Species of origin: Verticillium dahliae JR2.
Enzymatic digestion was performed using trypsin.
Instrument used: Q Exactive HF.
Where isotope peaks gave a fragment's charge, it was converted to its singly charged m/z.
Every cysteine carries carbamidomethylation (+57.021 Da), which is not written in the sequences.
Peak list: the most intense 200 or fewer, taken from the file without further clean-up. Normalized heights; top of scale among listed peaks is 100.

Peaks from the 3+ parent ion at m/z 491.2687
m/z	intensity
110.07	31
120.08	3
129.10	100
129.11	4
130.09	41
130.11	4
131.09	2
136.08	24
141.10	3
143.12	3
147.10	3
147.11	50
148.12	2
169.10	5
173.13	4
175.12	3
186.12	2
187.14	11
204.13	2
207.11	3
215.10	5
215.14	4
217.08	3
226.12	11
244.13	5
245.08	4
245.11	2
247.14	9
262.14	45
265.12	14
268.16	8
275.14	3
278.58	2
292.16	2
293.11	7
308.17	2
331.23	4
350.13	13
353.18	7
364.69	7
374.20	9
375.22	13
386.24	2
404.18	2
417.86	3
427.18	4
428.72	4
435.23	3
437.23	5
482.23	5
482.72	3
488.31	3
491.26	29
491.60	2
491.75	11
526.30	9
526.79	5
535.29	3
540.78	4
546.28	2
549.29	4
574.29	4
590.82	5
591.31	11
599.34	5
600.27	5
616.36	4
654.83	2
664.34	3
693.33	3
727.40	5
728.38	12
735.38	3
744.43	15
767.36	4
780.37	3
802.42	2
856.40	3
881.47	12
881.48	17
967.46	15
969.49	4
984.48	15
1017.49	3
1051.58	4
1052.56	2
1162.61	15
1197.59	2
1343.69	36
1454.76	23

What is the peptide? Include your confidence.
{"KYEGIHQQLLDK": "secure"}

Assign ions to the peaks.
H immonium	110.07
y1-H2O	129.10
y1-NH3	130.09
y1-H2O 13C	130.11
y1-NH3 13C	131.09
Y immonium	136.08
y1	147.11
y1 13C	148.12
y2-H2O	244.13
y2-NH3	245.11
y2	262.14
int. YE-CO	265.12
b2-NH3	275.14
b2	292.16
int. YE	293.11
int. GIH	308.17
int. YEG	350.13
b6(2+)	364.69
y3	375.22
b3-NH3	404.18
b7(2+)	428.72
y4	488.31
y9(2+)	526.30
b9-NH3(2+)	540.78
b9(2+)	549.29
b5-NH3	574.29
y10(2+)	590.82
b5	591.31
y5-NH3	599.34
y5	616.36
b11-NH3(2+)	654.83
y6-NH3	727.40
b6	728.38
y6	744.43
y7	881.48
b8-NH3	967.46
b8	984.48
y9	1051.58
y10-H2O	1162.61
y11	1343.69

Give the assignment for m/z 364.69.
The peak at m/z 364.69 belongs to b6(2+), i.e. the first 6 residues (KYEGIH), charge 2+.

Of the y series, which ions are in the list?
y1, y2, y3, y4, y5, y6, y7, y9, y10 and y11.

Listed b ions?
b2, b5, b6, b7, b8 and b9.